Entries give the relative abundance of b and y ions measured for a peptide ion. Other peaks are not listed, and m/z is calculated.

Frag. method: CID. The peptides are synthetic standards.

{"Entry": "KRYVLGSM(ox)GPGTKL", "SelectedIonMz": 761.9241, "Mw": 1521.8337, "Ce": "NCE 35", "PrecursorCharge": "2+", "mzs": [1263.651, 976.513, 951.508, 863.429, 719.376, 717.441, 697.877, 696.377, 660.419, 632.329, 572.340, 547.335, 515.319, 285.203], "intensities": [11, 11, 5, 16, 11, 21, 26, 100, 21, 26, 11, 16, 11, 5], "assignment": ["b12", "y10", "b8", "y9", "y7", "b6", "y13^2", "b13^2", "b5", "b12^2", "y6", "b4", "y5", "b2"]}

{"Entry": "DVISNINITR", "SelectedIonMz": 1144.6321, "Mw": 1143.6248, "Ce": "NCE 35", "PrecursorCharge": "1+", "mzs": [1029.605, 930.537, 869.473, 817.453, 756.389, 730.421, 642.346, 616.378, 529.262, 503.294], "intensities": [100, 3, 4, 4, 2, 4, 6, 3, 1, 2], "assignment": ["y9", "y8", "b8", "y7", "b7", "y6", "b6", "y5", "b5", "y4"]}

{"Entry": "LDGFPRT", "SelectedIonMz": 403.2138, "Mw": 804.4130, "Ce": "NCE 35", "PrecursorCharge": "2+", "mzs": [692.336, 686.362, 577.309, 520.288, 433.208, 373.219, 346.672, 343.685, 286.140, 276.167, 229.118, 120.066], "intensities": [11, 3, 74, 4, 17, 100, 3, 4, 7, 2, 34, 2], "assignment": ["y6", "b6", "y5", "y4", "b4", "y3", "y6^2", "b6^2", "b3", "y2", "b2", "y1"]}

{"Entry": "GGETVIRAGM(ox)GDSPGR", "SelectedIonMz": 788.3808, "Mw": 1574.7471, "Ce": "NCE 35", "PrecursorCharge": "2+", "mzs": [1160.536, 713.394, 666.838, 416.225], "intensities": [80, 7, 20, 100], "assignment": ["b12", "b7", "y13^2", "y4"]}

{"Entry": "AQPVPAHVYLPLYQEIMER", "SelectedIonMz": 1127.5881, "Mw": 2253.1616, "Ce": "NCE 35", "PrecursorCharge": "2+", "mzs": [1858.952, 1819.974, 1761.899, 1706.890, 1690.862, 1553.803, 1454.735, 1291.672, 1178.587, 1092.070, 1076.589, 1028.040, 979.514, 976.011, 968.451, 963.505, 929.980, 910.491, 881.453, 845.935, 805.387, 800.441, 789.427, 701.373, 677.329, 589.797, 548.286, 396.224], "intensities": [57, 2, 6, 4, 11, 26, 60, 17, 97, 10, 28, 96, 4, 4, 4, 16, 100, 3, 3, 11, 3, 20, 5, 7, 2, 1, 8, 2], "assignment": ["y15", "b16", "y14", "b15", "y13", "y12", "y11", "y10", "y9", "y18^2", "b10", "y17^2", "y16^2", "b17^2", "y7", "b9", "y15^2", "b16^2", "y14^2", "y13^2", "y6", "b8", "b14^2", "b7", "y5", "y9^2", "y4", "b4"]}

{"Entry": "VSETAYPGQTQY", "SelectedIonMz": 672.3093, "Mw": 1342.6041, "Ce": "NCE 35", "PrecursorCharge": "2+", "mzs": [1162.537, 933.431, 927.421, 856.384, 693.320, 651.298, 596.267, 488.235, 417.198, 411.187], "intensities": [2, 2, 2, 21, 100, 69, 1, 7, 1, 1], "assignment": ["b11", "b9", "y8", "y7", "y6", "b6", "y5", "b5", "b4", "y3"]}

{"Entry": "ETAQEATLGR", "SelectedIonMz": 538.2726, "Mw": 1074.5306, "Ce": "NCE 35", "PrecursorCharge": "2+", "mzs": [901.426, 845.448, 844.405, 774.410, 731.321, 646.352, 630.273, 559.236, 517.309, 473.751, 446.272, 430.193, 423.227, 387.709, 345.224, 302.135, 232.140, 231.098, 175.119], "intensities": [2, 20, 6, 15, 4, 71, 6, 8, 88, 6, 100, 6, 20, 17, 64, 4, 64, 5, 5], "assignment": ["b9", "y8", "b8", "y7", "b7", "y6", "b6", "b5", "y5", "y9^2", "y4", "b4", "y8^2", "y7^2", "y3", "b3", "y2", "b2", "y1"]}

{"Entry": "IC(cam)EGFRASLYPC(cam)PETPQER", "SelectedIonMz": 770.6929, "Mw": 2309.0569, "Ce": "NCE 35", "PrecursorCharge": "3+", "mzs": [1454.656, 1197.572, 1113.499, 1098.994, 1068.480, 1034.509, 1018.978, 1016.447, 1003.959, 954.457, 925.946, 921.425, 891.403, 856.416, 852.412, 840.879, 834.393, 759.363, 738.843, 727.831, 695.327, 647.816, 638.785, 630.321, 607.254, 599.290, 557.253, 529.273, 517.758, 508.727, 461.216, 460.186, 432.220, 428.712, 403.165, 315.664, 274.122], "intensities": [2, 49, 32, 2, 3, 30, 14, 5, 2, 4, 27, 4, 5, 53, 2, 2, 3, 12, 6, 16, 4, 4, 14, 7, 2, 11, 100, 6, 4, 3, 6, 1, 1, 9, 1, 1, 1], "assignment": ["b12", "b10", "y9", "y18^2", "b18^2", "b9", "y17^2", "y8", "b17^2", "y16^2", "y15^2", "b8", "b15^2", "y7", "y14^2", "b14^2", "b7", "y6", "y12^2", "b12^2", "y11^2", "b11^2", "y10^2", "y5", "b5", "b10^2", "y9^2", "y4", "b9^2", "y8^2", "b8^2", "b4", "y3", "y7^2", "b3", "y5^2", "b2"]}

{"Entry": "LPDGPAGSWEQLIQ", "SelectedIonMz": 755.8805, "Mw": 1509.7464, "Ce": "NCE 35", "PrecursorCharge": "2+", "mzs": [1364.684, 1251.600, 1138.516, 1010.458, 960.479, 903.457, 881.415, 816.425, 695.336, 630.346, 608.304, 551.282, 501.303, 373.245, 260.160], "intensities": [100, 52, 22, 10, 2, 2, 4, 4, 8, 6, 6, 4, 6, 4, 8], "assignment": ["b13", "b12", "b11", "b10", "y8", "y7", "b9", "y6", "b8", "y5", "b7", "b6", "y4", "y3", "y2"]}

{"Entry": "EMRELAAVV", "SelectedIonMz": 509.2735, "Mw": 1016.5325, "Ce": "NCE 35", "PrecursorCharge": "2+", "mzs": [900.461, 801.392, 757.457, 730.355, 659.318, 472.313, 450.734, 417.191, 401.200, 379.232, 288.192, 261.090, 217.155], "intensities": [9, 18, 4, 3, 2, 23, 100, 3, 9, 2, 1, 5, 5], "assignment": ["b8", "b7", "y7", "b6", "b5", "y5", "b8^2", "b3", "b7^2", "y7^2", "y3", "b2", "y2"]}